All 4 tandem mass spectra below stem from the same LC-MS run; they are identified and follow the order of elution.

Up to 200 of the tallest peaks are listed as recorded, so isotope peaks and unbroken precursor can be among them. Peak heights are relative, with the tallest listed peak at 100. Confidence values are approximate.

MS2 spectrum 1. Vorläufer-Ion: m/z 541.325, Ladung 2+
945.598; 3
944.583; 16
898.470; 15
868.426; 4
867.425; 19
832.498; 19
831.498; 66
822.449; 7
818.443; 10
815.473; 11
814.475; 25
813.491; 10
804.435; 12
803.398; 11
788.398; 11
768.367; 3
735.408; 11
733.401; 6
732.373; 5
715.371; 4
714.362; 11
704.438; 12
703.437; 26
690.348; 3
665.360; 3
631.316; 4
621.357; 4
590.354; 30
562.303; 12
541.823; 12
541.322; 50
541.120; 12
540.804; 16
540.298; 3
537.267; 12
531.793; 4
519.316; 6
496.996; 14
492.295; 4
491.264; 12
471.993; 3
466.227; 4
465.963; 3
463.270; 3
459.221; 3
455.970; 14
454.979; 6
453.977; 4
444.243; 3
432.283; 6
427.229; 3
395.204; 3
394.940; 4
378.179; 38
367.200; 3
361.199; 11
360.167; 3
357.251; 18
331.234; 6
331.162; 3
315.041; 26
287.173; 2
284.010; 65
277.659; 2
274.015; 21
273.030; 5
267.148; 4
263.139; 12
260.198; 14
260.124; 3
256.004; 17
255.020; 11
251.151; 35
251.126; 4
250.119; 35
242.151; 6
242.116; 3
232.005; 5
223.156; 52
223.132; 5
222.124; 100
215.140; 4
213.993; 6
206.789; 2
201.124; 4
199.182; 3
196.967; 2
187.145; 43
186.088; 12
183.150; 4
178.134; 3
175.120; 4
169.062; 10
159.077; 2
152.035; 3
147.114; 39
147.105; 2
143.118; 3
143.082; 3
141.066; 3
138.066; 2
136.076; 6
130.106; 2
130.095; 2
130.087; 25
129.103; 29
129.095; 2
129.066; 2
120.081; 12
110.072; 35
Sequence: HIQIASTAIK 0.99
Protein's organism: Homo sapiens
Fragment annotation: 110.072 imm H | 129.103 y1-H2O | 130.087 y1-NH3 | 130.106 y1-H2O isotope | 147.114 y1 | 223.156 a2 | 242.116 internal AST-H2O | 251.151 b2 | 260.124 internal AST | 260.198 y2 | 331.162 internal ASTA | 331.234 y3 | 361.199 b3-H2O | 367.200 b7-H2O++ | 432.283 y4 | 492.295 b4 | 519.316 y5 | 541.322 parent++ | 541.823 parent++ isotope | 590.354 y6 | 703.437 y7 | 704.438 y7 isotope | 733.401 b7-H2O | 804.435 b8-H2O | 813.491 y8-H2O | 814.475 y8-NH3 | 815.473 y8-NH3 isotope | 822.449 b8 | 831.498 y8 | 832.498 y8 isotope | 944.583 y9

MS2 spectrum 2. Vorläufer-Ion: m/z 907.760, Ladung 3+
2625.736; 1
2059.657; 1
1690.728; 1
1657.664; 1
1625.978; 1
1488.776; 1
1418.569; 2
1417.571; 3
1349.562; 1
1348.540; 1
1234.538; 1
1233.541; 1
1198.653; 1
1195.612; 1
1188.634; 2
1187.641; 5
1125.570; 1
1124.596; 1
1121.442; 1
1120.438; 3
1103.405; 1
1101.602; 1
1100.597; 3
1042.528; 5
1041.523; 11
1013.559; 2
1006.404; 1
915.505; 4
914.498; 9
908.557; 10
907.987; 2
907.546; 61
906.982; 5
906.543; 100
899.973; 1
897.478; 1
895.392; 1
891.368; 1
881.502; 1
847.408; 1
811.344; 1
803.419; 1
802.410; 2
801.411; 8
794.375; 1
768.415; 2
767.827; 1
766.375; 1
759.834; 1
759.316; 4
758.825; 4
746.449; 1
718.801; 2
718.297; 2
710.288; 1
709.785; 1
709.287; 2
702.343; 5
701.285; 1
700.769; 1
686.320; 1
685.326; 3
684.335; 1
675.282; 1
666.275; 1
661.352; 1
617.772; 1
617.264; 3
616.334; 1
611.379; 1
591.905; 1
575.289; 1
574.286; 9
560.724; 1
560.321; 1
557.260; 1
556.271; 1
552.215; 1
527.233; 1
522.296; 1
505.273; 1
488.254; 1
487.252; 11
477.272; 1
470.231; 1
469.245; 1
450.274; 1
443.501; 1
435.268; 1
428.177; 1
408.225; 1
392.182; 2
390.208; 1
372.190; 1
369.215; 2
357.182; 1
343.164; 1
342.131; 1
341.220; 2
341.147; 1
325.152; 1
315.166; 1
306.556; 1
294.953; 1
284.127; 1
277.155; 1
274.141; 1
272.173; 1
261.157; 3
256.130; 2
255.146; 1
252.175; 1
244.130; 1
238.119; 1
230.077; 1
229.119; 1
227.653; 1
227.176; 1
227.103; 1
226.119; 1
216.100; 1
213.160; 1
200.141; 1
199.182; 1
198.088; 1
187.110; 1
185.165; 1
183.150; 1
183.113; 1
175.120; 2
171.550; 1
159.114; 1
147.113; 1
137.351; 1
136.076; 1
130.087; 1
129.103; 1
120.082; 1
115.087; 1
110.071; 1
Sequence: (+42.01)-GPLGC(+57.02)SNYDNLDSVSSVLVQSPENK 0.90
Fragment annotation: 129.103 y1-H2O | 130.087 y1-NH3 | 136.076 imm Y | 147.113 y1 | 159.114 internal SV-CO | 185.165 internal VL-CO | 187.110 internal SV | 198.088 internal QS-H2O | 213.160 internal VL | 216.100 internal QS | 227.103 internal PE | 229.119 internal LD | 230.077 internal DN | 244.130 y4++ | 256.130 internal SVS-H2O | 261.157 y2 | 274.141 internal SVS | 315.166 internal VQS | 341.147 internal PEN | 341.220 internal LVQ | 343.164 y6-NH3++ | 372.190 y3-H2O | 428.177 internal SPEN | 469.245 y4-H2O | 470.231 y4-NH3 | 487.252 y4 | 488.254 y4 isotope | 527.233 b5 | 556.271 y5-H2O | 557.260 y5-NH3 | 574.286 y5 | 575.289 y5 isotope | 684.335 y6-H2O | 685.326 y6-NH3 | 702.343 y6 | 801.411 y7 | 802.410 y7 isotope | 803.419 y7 2nd isotope | 891.368 b8 | 897.478 y8-NH3 | 914.498 y8 | 915.505 y8 isotope | 1006.404 b9 | 1013.559 y9 | 1100.597 y10 | 1101.602 y10 isotope | 1103.405 b10-NH3 | 1120.438 b10 | 1121.442 b10 isotope | 1187.641 y11 | 1188.634 y11 isotope | 1233.541 b11 | 1234.538 b11 isotope | 1348.540 b12 | 1417.571 b13-H2O | 1418.569 b13-H2O isotope | 1488.776 y14 | 1690.728 b16-H2O

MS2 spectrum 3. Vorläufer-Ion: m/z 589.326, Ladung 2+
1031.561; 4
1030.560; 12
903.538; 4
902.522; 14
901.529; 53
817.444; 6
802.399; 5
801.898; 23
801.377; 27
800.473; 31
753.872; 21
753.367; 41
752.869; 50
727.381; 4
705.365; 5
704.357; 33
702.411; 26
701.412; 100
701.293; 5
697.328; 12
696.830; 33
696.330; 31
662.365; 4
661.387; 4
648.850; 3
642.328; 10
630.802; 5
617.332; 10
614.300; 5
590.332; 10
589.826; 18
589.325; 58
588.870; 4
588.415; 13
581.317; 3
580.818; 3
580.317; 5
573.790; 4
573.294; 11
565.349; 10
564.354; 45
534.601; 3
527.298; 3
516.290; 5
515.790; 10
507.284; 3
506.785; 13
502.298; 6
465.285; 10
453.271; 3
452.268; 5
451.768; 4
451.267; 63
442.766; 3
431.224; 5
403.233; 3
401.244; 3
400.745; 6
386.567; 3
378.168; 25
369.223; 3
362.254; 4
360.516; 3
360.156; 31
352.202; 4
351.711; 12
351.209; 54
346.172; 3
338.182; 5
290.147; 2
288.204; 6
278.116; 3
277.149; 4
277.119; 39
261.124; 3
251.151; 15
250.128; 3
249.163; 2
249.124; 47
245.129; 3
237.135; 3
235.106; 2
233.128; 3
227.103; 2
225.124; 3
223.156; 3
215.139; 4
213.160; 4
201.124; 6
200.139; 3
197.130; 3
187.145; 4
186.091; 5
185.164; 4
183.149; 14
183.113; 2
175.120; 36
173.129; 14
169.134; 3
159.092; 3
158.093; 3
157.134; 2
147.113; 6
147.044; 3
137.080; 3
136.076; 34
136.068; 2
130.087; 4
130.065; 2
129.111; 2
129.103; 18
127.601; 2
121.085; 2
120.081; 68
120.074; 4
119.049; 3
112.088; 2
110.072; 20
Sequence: FETVHIYLR 0.99
Fragment annotation: 110.072 imm H | 112.088 imm R-NH3 | 120.081 imm F | 121.085 imm F isotope | 136.076 imm Y | 137.080 imm Y isotope | 158.093 y1-NH3 | 173.129 internal TV-CO | 175.120 y1 | 183.113 internal TV-H2O | 201.124 internal TV | 223.156 internal HI-CO | 237.135 internal VH | 249.124 a2 | 250.128 a2 isotope | 251.151 internal HI | 277.119 b2 | 288.204 y2 | 338.182 internal TVH | 351.209 y5++ | 351.711 y5++ isotope | 360.156 b3-H2O | 378.168 b3 | 400.745 y6++ | 401.244 y6++ isotope | 451.267 y3 | 452.268 y3 isotope | 453.271 y3 2nd isotope | 506.785 y8-H2O++ | 507.284 y8-H2O++ isotope | 515.790 y8++ | 516.290 y8++ isotope | 527.298 internal HIYL | 564.354 y4 | 580.317 parent-H2O++ | 580.818 parent-H2O++ isotope | 581.317 parent-H2O++ 2nd isotope | 589.325 parent++ | 589.826 parent++ isotope | 590.332 parent++ 2nd isotope | 614.300 b5 | 701.412 y5 | 702.411 y5 isotope | 727.381 b6 | 800.473 y6 | 901.529 y7

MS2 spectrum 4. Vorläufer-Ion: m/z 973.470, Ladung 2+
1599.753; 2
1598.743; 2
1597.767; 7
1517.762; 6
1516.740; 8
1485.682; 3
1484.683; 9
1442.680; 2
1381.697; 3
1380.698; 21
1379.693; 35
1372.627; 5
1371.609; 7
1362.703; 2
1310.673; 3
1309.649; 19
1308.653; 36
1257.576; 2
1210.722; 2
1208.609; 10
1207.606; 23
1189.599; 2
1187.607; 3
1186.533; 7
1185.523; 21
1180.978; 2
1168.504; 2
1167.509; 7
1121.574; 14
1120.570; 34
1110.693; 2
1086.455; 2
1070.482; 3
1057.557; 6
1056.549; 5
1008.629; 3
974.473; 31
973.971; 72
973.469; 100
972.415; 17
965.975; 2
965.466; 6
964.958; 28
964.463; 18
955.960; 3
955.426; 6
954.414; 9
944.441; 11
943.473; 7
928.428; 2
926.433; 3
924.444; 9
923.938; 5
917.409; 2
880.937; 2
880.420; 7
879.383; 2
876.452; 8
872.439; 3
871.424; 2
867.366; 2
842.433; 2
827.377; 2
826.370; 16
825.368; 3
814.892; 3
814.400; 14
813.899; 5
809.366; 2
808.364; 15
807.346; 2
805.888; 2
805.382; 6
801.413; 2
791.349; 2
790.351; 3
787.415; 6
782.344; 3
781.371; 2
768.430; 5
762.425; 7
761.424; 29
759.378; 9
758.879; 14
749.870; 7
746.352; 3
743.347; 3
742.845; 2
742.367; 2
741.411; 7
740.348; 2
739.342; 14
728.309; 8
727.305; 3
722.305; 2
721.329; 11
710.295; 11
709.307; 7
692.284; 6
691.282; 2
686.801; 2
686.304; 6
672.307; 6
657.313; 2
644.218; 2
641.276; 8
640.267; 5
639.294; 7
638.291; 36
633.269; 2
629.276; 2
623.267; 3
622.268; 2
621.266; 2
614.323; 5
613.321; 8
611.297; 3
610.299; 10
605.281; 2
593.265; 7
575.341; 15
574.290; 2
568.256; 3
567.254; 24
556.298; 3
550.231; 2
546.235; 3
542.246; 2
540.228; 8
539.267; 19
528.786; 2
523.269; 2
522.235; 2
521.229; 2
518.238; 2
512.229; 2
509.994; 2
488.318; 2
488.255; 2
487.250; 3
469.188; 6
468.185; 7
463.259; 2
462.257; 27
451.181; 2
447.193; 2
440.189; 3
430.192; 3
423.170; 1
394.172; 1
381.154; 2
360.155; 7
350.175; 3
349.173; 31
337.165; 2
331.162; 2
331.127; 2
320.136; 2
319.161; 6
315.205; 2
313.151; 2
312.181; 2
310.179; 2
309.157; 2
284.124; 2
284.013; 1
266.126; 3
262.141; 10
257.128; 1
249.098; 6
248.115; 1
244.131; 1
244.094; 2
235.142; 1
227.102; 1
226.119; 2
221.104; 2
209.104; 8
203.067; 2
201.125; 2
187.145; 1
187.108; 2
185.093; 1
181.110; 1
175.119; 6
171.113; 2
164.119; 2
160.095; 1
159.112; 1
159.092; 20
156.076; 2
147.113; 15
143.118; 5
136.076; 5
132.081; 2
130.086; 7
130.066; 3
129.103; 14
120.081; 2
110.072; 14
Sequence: VSDQHATSPFDWLLSDK 0.99
Protein's organism: Homo sapiens
Fragment annotation: 110.072 imm H | 120.081 imm F | 129.103 y1-H2O | 130.086 y1-NH3 | 147.113 y1 | 159.092 imm W | 159.112 a2 | 160.095 imm W isotope | 181.110 internal HA-CO | 185.093 internal SP | 187.108 b2 | 201.125 internal LS | 203.067 internal SD | 209.104 internal HA | 244.094 internal DQ | 244.131 y2-H2O | 262.141 y2 | 266.126 internal QH | 284.124 b3-H2O | 331.127 internal SDQ | 331.162 y3-H2O | 337.165 internal QHA | 349.173 y3 | 350.175 y3 isotope | 360.155 internal PFD | 381.154 internal DQH | 430.192 b4 | 462.257 y4 | 463.259 y4 isotope | 468.185 internal SDQH | 546.235 internal PFDW | 550.231 b5-NH3 | 567.254 b5 | 568.256 b5 isotope | 575.341 y5 | 593.265 b11++ | 610.299 a6 | 611.297 a6 isotope | 621.266 b6-NH3 | 638.291 b6 | 639.294 b6 isotope | 686.304 b12++ | 686.801 b12++ isotope | 721.329 b7-H2O | 722.305 b7-NH3 | 739.342 b7 | 740.348 b7 isotope | 742.845 b13++ | 743.347 b13++ isotope | 749.870 y13-H2O++ | 758.879 y13++ | 759.378 y13++ isotope | 761.424 y6 | 762.425 y6 isotope | 808.364 b8-H2O | 809.366 b8-H2O isotope | 813.899 y14-H2O++ | 814.400 y14-NH3++ | 826.370 b8 | 827.377 b8 isotope | 871.424 y15-H2O++ | 876.452 y7 | 880.420 y15++ | 923.938 y16++ | 924.444 y16++ isotope | 964.463 parent-H2O++ | 964.958 parent-NH3++ | 965.466 parent-NH3++ isotope | 965.975 parent-NH3++ 2nd isotope | 973.469 parent++ | 973.971 parent++ isotope | 974.473 parent++ 2nd isotope | 1120.570 y9 | 1121.574 y9 isotope | 1167.509 b11-H2O | 1168.504 b11-H2O isotope | 1185.523 b11 | 1186.533 b11 isotope | 1189.599 y10-H2O | 1207.606 y10 | 1208.609 y10 isotope | 1308.653 y11 | 1309.649 y11 isotope | 1371.609 b12 | 1379.693 y12 | 1380.698 y12 isotope | 1381.697 y12 2nd isotope | 1484.683 b13 | 1485.682 b13 isotope | 1516.740 y13 | 1597.767 b14

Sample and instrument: Species sampled: Homo sapiens. These are HCD spectra.